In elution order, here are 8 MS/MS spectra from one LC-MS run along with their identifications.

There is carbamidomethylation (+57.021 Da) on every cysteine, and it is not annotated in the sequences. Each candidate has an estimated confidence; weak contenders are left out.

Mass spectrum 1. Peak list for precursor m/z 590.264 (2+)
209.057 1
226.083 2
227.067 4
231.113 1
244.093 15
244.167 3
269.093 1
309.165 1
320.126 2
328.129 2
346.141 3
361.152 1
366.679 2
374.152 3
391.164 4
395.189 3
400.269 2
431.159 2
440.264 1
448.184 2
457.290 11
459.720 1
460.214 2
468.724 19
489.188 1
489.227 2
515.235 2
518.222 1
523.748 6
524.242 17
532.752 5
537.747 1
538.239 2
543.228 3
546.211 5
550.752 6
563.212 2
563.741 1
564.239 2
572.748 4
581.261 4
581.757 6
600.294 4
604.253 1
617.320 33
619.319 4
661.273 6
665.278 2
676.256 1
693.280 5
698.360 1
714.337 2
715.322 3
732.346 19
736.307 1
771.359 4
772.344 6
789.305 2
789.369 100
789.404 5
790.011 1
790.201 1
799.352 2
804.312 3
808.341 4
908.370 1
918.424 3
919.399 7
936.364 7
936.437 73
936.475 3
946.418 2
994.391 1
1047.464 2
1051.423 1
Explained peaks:
mz,ion
226.08,b2-H2O
227.07,b2-NH3
244.09,b2
244.17,y2
309.17,y5(2+)
320.13,int(FGD)
366.68,y6(2+)
391.16,b3
395.19,y7(2+)
400.27,y3
431.16,b4-NH3
440.26,y4-NH3
448.18,b4
457.29,y4
459.72,y8-H2O(2+)
460.21,y8-NH3(2+)
468.72,y8(2+)
489.19,int(DCGR)
523.75,y9-H2O(2+)
524.24,y9-NH3(2+)
532.75,y9(2+)
563.21,b5
581.26,precursor-H2O(2+)
581.76,precursor-NH3(2+)
600.29,y5-NH3
617.32,y5
714.34,y6-H2O
715.32,y6-NH3
732.35,y6
771.36,y7-H2O
772.34,y7-NH3
789.37,y7
908.37,a8
918.42,y8-H2O
936.36,b8
936.44,y8
1047.46,y9-NH3
Assignment: DQFGDCGRPK
Probability correct: 0.99
Molecular formula: C48H74N16O17S | Calculated monoisotopic mass: 1178.5139 Da | Precursor neutral mass: 1178.513 Da

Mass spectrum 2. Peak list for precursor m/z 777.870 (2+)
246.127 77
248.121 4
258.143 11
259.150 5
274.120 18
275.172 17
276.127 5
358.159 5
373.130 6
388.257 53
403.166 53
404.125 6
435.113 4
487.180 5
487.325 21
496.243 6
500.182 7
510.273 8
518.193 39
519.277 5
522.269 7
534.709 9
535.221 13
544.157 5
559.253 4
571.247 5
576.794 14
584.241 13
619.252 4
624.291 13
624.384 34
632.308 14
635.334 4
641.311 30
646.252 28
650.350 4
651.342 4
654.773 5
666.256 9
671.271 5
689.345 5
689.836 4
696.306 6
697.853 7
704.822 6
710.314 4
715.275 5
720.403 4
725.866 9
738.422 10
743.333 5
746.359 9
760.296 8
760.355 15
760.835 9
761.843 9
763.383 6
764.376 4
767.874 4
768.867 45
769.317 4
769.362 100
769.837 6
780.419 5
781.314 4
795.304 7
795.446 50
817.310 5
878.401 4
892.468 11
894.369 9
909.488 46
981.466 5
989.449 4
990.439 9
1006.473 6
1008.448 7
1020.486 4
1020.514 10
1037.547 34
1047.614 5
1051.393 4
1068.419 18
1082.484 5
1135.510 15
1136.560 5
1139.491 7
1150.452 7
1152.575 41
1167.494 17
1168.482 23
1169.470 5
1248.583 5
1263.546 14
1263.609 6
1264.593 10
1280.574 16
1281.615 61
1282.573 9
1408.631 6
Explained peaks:
mz,ion
246.13,a2
258.14,y2-NH3
274.12,b2
275.17,y2
358.16,int(IED)
388.26,y3
403.17,b3
487.18,int(EDQN)
487.33,y4
500.18,b4-H2O
518.19,b4
519.28,y9(2+)
534.71,b9(2+)
576.79,y10(2+)
584.24,b10(2+)
624.38,y5
632.31,y11-H2O(2+)
641.31,y11(2+)
646.25,b5
689.35,y12-NH3(2+)
696.31,b12-NH3(2+)
697.85,y12(2+)
704.82,b12(2+)
738.42,y6
760.30,b6
768.87,precursor-H2O(2+)
769.36,precursor-NH3(2+)
795.45,y7
817.31,b7
892.47,y8-NH3
909.49,y8
1020.51,y9-NH3
1037.55,y9
1051.39,b9-NH3
1068.42,b9
1139.49,a10
1150.45,b10-NH3
1152.58,y10
1167.49,b10
1263.55,b11-NH3
1263.61,y11-H2O
1264.59,y11-NH3
1280.57,b11
1281.62,y11
1408.63,b12
Assignment: CIEDQNGNHVIQK
Probability correct: 0.99
Molecular formula: C63H103N21O23S | Calculated monoisotopic mass: 1553.7256 Da | Precursor neutral mass: 1553.725 Da

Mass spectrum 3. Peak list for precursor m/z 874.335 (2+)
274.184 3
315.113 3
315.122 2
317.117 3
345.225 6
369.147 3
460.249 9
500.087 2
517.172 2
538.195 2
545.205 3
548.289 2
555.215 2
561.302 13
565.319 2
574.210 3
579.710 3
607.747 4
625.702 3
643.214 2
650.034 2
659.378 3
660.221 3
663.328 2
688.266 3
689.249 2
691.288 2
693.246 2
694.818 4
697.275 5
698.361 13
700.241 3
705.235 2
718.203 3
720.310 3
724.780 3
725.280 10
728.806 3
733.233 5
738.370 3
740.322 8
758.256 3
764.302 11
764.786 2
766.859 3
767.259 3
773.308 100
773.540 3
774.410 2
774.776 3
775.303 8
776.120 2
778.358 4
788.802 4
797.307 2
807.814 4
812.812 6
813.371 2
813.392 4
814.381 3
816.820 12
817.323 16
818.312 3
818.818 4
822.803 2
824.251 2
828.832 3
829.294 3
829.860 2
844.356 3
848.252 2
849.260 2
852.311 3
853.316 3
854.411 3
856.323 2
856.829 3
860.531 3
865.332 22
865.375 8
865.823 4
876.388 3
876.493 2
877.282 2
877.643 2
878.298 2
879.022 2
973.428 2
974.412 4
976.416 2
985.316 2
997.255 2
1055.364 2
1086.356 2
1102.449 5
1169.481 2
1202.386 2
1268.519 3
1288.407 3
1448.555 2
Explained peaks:
mz,ion
274.18,y2
315.11,int(PGC)
345.23,y3
460.25,y4
517.17,b5
561.30,y5
607.75,y10-NH3(2+)
698.36,y6
724.78,y12(2+)
733.23,int(PGCEEC)
764.30,y13-H2O(2+)
764.79,y13-NH3(2+)
773.31,y13(2+)
807.81,y14-H2O(2+)
813.39,y7
816.82,y14(2+)
817.32,y14(2+) isotope
865.33,precursor-H2O(2+)
865.82,precursor-NH3(2+)
973.43,y8
1102.45,y9
1288.41,b11
1448.56,y12
Assignment: DSPGCEECDHTDAVR
Probability correct: 0.99
Molecular formula: C66H102N22O30S2 | Calculated monoisotopic mass: 1746.6574 Da | Precursor neutral mass: 1746.655 Da

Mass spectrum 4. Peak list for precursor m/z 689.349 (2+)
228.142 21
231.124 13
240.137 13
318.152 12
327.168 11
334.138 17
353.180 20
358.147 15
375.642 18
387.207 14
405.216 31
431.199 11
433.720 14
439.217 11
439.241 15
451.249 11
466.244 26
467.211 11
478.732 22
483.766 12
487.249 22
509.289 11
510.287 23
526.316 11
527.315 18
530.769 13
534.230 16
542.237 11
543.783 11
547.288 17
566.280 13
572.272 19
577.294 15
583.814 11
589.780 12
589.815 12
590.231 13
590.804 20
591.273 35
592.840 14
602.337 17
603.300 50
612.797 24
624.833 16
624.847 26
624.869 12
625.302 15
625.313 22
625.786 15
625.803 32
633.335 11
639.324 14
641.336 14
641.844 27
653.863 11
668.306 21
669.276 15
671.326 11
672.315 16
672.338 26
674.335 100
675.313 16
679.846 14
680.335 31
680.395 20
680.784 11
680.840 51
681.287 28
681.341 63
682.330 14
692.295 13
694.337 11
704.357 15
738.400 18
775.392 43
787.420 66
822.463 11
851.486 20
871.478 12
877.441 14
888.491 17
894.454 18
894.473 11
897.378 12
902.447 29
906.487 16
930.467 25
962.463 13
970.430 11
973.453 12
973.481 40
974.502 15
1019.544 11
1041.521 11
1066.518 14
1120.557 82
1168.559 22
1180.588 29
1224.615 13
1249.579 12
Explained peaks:
mz,ion
240.14,b2-H2O
334.14,int(FAD)
387.21,b3-H2O
405.22,b3
466.24,y3
478.73,y8-NH3(2+)
487.25,y8(2+)
591.27,b5
603.30,y4
625.30,y10(2+)
674.34,y5
680.34,precursor-H2O(2+)
680.84,precursor-NH3(2+)
681.34,precursor-NH3(2+) isotope
704.36,b6
775.39,b7
787.42,y6
894.45,b8-H2O
902.45,y7
973.48,y8
1120.56,y9
1249.58,y10
Assignment: KEFADIAHQYR
Probability correct: 0.99
Molecular formula: C62H92N18O18 | Calculated monoisotopic mass: 1376.6837 Da | Precursor neutral mass: 1376.683 Da

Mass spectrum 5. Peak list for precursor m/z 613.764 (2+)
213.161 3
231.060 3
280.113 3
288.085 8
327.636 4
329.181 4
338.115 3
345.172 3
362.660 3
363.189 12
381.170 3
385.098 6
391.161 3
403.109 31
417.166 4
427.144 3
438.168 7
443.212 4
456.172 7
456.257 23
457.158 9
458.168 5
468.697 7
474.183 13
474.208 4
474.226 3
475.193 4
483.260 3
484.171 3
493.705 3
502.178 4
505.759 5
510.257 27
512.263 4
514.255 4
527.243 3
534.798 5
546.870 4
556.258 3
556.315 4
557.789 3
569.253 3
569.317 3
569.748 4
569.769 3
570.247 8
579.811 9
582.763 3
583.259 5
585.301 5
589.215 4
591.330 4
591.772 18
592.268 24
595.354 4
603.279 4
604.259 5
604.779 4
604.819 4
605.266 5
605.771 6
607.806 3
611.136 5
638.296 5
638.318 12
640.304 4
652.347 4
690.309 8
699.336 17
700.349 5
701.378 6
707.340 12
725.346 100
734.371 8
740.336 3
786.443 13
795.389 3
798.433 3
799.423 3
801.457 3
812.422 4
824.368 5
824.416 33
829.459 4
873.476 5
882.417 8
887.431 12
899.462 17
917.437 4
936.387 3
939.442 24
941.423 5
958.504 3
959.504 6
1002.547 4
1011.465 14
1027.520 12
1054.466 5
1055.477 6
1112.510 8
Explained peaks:
mz,ion
288.09,b3
345.17,y3-H2O
363.19,y3
385.10,b4-H2O
391.16,int(QFD)
403.11,b4
417.17,int(DDVS)
474.18,a5
484.17,b5-H2O
502.18,b5
510.26,y4
589.22,b6
638.32,y5
707.34,y6-H2O
725.35,y6
824.42,y7
939.44,y8
1054.47,y9
1055.48,y9 isotope
Assignment: GDDDVSQFDTK
Probability correct: 0.99
Molecular formula: C50H75N13O23 | Calculated monoisotopic mass: 1225.5099 Da | Precursor neutral mass: 1225.513 Da
Probable co-eluting peptide: LTESDQELYK/2 at m/z 613.30, with y6 795.39, y7 882.42, y8 1011.47, y9 1112.51

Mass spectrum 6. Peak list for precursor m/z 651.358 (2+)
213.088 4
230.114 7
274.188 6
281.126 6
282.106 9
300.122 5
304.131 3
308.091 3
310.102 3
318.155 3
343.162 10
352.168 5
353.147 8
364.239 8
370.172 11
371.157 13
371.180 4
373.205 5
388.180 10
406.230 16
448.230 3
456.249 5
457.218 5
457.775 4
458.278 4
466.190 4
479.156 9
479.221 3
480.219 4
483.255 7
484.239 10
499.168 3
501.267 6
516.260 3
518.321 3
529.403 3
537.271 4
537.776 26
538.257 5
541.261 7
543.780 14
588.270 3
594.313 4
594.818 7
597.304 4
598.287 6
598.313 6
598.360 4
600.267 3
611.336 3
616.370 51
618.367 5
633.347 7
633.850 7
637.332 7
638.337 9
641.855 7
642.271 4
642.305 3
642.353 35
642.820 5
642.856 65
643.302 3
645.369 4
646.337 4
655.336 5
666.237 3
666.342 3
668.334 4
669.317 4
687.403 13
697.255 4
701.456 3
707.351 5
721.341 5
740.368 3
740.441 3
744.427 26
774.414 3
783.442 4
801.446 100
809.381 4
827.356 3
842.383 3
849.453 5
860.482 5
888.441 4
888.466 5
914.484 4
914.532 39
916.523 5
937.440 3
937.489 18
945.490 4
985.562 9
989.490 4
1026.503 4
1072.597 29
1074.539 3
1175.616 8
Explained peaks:
mz,ion
213.09,b2-NH3
230.11,b2
300.12,b3-NH3
370.17,b4-H2O
371.16,b4-NH3
373.21,int(TSAL)
388.18,b4
406.23,y4
457.78,y10(2+)
483.26,b5-H2O
484.24,b5-NH3
501.27,b5
541.26,b6-NH3
597.30,b7-H2O
598.29,b7-NH3
598.36,y6-H2O
616.37,y6
642.35,precursor-H2O(2+)
668.33,b8-H2O
669.32,b8-NH3
687.40,y7
744.43,y8
783.44,y9-H2O
801.45,y9
914.53,y10
985.56,y11
1072.60,y12
Assignment: QTSALGGAPITGTK
Probability correct: 0.99
Molecular formula: C55H96N16O20 | Calculated monoisotopic mass: 1300.6987 Da | Precursor neutral mass: 1300.701 Da

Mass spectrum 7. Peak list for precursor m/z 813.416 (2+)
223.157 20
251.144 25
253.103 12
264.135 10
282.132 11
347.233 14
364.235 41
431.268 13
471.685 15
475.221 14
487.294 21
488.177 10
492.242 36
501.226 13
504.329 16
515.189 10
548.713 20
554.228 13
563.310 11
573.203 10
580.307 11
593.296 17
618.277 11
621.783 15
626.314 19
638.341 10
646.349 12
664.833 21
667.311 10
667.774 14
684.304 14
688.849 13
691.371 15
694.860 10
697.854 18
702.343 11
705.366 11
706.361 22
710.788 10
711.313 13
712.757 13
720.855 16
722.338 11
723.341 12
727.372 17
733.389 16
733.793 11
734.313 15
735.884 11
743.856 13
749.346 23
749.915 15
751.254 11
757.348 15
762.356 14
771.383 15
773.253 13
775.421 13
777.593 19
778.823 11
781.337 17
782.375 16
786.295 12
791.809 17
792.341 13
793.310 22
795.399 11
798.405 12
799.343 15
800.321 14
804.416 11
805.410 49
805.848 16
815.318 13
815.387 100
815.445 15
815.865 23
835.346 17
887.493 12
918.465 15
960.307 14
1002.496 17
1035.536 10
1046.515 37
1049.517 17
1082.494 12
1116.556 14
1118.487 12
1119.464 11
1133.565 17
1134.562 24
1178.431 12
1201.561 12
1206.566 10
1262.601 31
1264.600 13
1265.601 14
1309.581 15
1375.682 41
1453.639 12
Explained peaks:
mz,ion
223.16,a2
364.24,b3
475.22,y4-NH3
492.24,y4
580.31,b5
705.37,y6
735.88,y14-H2O(2+)
804.42,y7
918.47,y8
1035.54,b10
1046.52,y10
1133.57,y11
1262.60,y12
1375.68,y13
Assignment: HLIESGANVNVTSER
Probability correct: 0.99
Molecular formula: C67H112N22O25 | Calculated monoisotopic mass: 1624.8169 Da | Precursor neutral mass: 1624.817 Da

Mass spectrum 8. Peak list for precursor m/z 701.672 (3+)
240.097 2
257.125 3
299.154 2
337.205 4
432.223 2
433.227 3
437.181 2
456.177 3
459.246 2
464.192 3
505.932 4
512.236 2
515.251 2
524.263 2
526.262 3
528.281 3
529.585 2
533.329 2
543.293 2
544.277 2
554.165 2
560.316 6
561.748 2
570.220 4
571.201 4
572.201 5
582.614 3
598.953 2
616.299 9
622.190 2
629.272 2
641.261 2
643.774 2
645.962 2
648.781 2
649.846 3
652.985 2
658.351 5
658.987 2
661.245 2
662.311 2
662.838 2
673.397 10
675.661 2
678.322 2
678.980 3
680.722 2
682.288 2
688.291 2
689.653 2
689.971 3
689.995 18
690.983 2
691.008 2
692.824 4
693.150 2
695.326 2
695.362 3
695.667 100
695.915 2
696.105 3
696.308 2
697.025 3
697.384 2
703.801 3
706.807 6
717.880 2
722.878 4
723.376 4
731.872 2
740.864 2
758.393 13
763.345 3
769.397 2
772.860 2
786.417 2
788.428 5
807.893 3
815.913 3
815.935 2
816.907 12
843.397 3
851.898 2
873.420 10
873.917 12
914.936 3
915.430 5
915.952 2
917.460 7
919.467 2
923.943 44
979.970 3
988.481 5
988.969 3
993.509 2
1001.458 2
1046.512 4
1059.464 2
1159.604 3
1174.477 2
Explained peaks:
mz,ion
240.10,b2-NH3
257.13,b2
337.21,y5(2+)
432.22,y3
456.18,b4-NH3
459.25,y7(2+)
464.19,b8-NH3(2+)
515.25,y8-NH3(2+)
528.28,int(ERIE)
543.29,y4-NH3
560.32,y4
570.22,b5-H2O
571.20,b5-NH3
582.61,y14(3+)
616.30,y15(3+)
641.26,b6-H2O
649.85,y10-NH3(2+)
658.35,y10(2+)
658.99,y16(3+)
673.40,y5
695.67,precursor-H2O(3+)
706.81,b12-H2O(2+)
722.88,y11(2+)
723.38,y11(2+) isotope
758.39,y12(2+)
763.35,b13-H2O(2+)
788.43,y6
815.91,y13(2+)
873.42,y14(2+)
873.92,y14(2+) isotope
914.94,y15-H2O(2+)
915.43,y15-NH3(2+)
917.46,y7
923.94,y15(2+)
1046.51,y8
1159.60,y9
Assignment: QQTDDAERIEEDLKQER
Probability correct: 0.99
Molecular formula: C84H139N27O36 | Calculated monoisotopic mass: 2101.9876 Da | Precursor neutral mass: 2101.994 Da

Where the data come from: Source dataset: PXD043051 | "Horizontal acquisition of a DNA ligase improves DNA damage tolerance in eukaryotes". The sample is from Adineta vaga. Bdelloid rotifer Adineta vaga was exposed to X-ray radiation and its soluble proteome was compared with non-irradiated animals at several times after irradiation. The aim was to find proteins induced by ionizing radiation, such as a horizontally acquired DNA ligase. The sample was digested using trypsin. Mass spectrometer: timsTOF Pro.